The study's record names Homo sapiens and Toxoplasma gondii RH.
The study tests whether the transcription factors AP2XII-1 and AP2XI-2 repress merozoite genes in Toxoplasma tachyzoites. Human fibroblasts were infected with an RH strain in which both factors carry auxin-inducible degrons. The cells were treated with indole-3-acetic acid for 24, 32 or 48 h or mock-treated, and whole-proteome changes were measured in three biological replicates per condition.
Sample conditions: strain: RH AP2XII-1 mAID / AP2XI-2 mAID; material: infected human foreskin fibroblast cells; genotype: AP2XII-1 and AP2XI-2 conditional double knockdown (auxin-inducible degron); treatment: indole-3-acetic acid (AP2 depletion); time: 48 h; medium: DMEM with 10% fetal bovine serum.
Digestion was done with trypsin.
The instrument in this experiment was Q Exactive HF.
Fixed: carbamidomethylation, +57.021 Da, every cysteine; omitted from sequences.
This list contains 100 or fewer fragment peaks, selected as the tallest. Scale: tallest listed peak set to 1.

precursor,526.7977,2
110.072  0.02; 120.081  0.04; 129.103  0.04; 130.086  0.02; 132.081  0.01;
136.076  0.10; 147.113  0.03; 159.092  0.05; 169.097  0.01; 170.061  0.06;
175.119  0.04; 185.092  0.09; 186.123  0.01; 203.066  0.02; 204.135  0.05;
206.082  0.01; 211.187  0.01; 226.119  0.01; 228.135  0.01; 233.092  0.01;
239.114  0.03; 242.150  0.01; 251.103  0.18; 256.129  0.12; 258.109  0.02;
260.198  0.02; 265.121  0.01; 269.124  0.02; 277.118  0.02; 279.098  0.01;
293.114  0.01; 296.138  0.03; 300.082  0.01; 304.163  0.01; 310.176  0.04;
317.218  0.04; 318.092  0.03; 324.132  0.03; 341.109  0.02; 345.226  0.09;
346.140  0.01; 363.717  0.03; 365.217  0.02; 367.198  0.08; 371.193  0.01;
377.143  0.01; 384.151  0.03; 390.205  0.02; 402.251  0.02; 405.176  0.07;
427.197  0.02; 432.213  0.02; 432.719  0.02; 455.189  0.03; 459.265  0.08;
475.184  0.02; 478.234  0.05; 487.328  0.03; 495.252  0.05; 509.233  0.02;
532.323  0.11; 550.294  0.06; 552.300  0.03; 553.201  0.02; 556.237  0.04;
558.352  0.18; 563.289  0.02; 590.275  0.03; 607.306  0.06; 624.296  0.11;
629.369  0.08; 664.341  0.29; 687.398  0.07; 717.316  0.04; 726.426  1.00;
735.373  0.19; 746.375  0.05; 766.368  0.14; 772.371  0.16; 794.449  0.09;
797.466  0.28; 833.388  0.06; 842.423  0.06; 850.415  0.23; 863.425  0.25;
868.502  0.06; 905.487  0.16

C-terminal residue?
It is arginine (R).

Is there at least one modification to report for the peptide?
Yes, record acetylation on the N-terminus.

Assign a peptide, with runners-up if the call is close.
1. [+42.0106]-AAAAPAVGGGIR	99%

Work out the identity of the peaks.
y1: 175.119
b2: 185.092
a3: 228.135
b3: 256.129
y3: 345.226
y8++: 363.717
y4: 402.251
y5: 459.265
b6: 495.252
y7: 629.369
y8: 726.426
y9: 797.466
y10: 868.502